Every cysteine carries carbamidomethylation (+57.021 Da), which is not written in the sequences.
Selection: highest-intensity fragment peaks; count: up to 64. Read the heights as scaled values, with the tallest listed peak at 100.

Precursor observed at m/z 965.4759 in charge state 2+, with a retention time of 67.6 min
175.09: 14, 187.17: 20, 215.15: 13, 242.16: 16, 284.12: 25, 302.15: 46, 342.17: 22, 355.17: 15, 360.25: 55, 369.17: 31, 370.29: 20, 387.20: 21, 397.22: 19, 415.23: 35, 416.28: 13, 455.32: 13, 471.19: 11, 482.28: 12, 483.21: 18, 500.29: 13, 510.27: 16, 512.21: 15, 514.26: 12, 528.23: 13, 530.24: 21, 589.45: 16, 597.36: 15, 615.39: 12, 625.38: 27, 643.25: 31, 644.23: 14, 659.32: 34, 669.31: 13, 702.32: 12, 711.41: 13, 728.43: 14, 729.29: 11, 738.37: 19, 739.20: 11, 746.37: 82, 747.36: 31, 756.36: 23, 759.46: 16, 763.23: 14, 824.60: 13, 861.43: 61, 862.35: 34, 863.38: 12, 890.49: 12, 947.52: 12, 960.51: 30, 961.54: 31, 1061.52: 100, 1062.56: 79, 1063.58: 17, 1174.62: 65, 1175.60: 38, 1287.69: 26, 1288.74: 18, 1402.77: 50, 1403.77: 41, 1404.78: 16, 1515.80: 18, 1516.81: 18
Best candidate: EGDIIDLLTVDSPSDGGAR - confident
Mass error: +2.3 ppm
Explained intensity: 74%
Bonds covered: 13 of 18
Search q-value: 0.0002
Precursor neutral mass: 1928.937 Da
Order not fixed by the main ion series: E1-G2, P13-D15, G16-A18
Marked peaks: {"175.09": "y1+", "187.17": "b2+", "284.12": "b3-H2O+", "302.15": "b3+", "342.17": "y4-H2O+", "360.25": "y4+", "387.20": "a4+", "397.22": "b4-H2O+", "415.23": "b4+", "416.28": "b4+ iso1", "500.29": "a5+", "510.27": "b5-H2O+", "528.23": "b5+", "615.39": "a6+", "625.38": "b6-H2O+", "643.25": "b6+", "644.23": "b6+ iso1", "659.32": "y7+", "728.43": "a7+ or y8-H2O+", "738.37": "b7-H2O+", "739.20": "b7-H2O+ iso1", "746.37": "y8+", "747.36": "y8+ iso1", "756.36": "b7+", "861.43": "y9+", "862.35": "y9+ iso1", "960.51": "y10+", "1061.52": "y11+", "1062.56": "y11+ iso1", "1174.62": "y12+", "1175.60": "y12+ iso1", "1287.69": "y13+", "1288.74": "y13+ iso1", "1402.77": "y14+", "1403.77": "y14+ iso1", "1515.80": "y15+", "1516.81": "y15+ iso1"}

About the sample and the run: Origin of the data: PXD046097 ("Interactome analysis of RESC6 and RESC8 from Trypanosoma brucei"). The sample derives from Trypanosoma brucei. Recorded for this sample: strain: procyclic form 29-13; material: mitochondrial extract; extract: streptavidin pulldown of biotinylated proteins; genotype: RESC6-TurboID, RESC14 RNAi. Proteins were cut into peptides with trypsin. Fragment spectra were generated by HCD and measured on Orbitrap Fusion Lumos. Fragment m/z values are accurate only to about 0.5.